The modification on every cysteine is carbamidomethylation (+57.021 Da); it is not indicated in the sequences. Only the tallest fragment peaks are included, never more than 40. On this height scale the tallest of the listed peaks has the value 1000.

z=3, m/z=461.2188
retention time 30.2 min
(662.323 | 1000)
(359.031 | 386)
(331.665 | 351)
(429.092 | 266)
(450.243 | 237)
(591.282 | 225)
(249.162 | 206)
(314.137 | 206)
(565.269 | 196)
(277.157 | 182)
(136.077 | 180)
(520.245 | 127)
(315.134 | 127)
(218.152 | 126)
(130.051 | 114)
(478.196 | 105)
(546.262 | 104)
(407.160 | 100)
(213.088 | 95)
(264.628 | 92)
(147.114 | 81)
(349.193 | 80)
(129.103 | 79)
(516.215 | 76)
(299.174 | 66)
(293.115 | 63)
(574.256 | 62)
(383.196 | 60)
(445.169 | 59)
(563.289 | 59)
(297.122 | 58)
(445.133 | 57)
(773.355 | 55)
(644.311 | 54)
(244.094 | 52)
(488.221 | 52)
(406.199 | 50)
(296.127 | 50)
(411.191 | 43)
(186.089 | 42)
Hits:
1. LYENAEPDTMAK (99%)
Theoretical neutral mass: 1380.6231 Da
Precursor error: +8.3 ppm
Intensity explained: 77%
Bonds covered: 10 of 11
Protein match: Sterile alpha motif domain-containing protein 15 (SAMD15, Q9P1V8)
Explained peaks: y1 at 147.114, y2 at 218.152, y3 at 349.193, y4 at 450.243, y5 at 565.269, y6 at 662.323, y6(2+) at 331.665, b2 at 277.157, b3 at 406.199, b4 at 520.245, b5 at 591.282, y1-H2O at 129.103, y6-H2O at 644.311, y7-H2O at 773.355, b5-NH3 at 574.256, a2 at 249.162, a5 at 563.289, internal-NA at 186.089, internal-PD at 213.088, internal-EN at 244.094, internal-YE at 293.115, internal-PDT-H2O at 296.127, internal-ENA-H2O at 297.122, internal-PDT at 314.137, internal-ENA at 315.134, internal-YEN at 407.160, internal-YENA at 478.196, internal-PDTMA at 516.215, Y immonium at 136.077

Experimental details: Sample source (organism): Homo sapiens. Cleaved with trypsin. The peptide ions were fragmented by HCD.